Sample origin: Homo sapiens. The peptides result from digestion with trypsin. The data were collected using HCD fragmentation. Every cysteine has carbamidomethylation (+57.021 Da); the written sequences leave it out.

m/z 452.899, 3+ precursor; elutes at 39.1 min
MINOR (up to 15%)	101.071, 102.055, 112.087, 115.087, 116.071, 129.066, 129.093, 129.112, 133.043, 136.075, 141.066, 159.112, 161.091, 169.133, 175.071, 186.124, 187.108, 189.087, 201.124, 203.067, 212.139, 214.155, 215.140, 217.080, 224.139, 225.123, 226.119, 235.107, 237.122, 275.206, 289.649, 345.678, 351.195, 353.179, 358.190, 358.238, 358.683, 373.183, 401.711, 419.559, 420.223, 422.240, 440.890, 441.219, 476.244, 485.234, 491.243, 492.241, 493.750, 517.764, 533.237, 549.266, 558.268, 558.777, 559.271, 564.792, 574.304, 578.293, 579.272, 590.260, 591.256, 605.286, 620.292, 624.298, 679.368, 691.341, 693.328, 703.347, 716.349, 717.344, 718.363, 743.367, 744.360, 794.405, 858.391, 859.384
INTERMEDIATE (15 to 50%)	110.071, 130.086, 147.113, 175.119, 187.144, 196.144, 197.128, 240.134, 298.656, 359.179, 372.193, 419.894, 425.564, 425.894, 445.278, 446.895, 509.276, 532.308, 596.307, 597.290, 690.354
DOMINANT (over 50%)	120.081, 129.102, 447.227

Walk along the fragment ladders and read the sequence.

Precursor (3+) at m/z 452.899: neutral mass 1355.675 Da.

y series read C-terminus first; origin at water plus a proton (19.018):
y1 147.113: +128.095 = K
y2 275.206: +128.093 = K
y3 422.240: +147.034 = M(+15.99)
y4 509.276: +87.036 = S
y5 596.307: +87.031 = S
y6 743.367: +147.060 = F
y7 858.391: +115.024 = D
How far from the last y ion to MH+? 498.29 = an unassigned stretch

Together the steps give <498.29>DFSSM[Oxidation]KK, with each open stretch written as its mass.

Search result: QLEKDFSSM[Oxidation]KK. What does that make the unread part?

The gap of 498.29 is QLEK, calculated 498.280.
Total: 1355.676 Da calculated, 1355.675 Da from the precursor.

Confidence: 99%
Peak assignments: y1-H2O = 129.102 | Imm-F = 120.081 | parent-NH3+++ = 447.227 | parent-H2O+++ = 446.895 | b5-NH3 = 597.290 | y1 = 147.113 | y5 = 596.307 | y5++ = 298.656 | y1-NH3 = 130.086 | y6++ = 372.193 | y5-CH4SO = 532.308 | y4 = 509.276 | y4-CH4SO = 445.278 | Imm-E = 102.055 | a1 = 101.071 | y2 = 275.206 | y4-NH3 = 492.241 | y8++ = 493.750 | b2-H2O = 224.139 | y9-H2O++ = 549.266 | y5-H2O = 578.293 | a2 = 214.155 | y5-NH3 = 579.272 | b2-NH3 = 225.123 | y5-H2O++ = 289.649 | b6-NH3 = 744.360 | y6 = 743.367 | y7-CH4SO = 794.405 | y8-NH3++ = 485.234 | y3 = 422.240 | b3-H2O = 353.179 | y9++ = 558.268 | b9-NH3++ = 533.237 | y7 = 858.391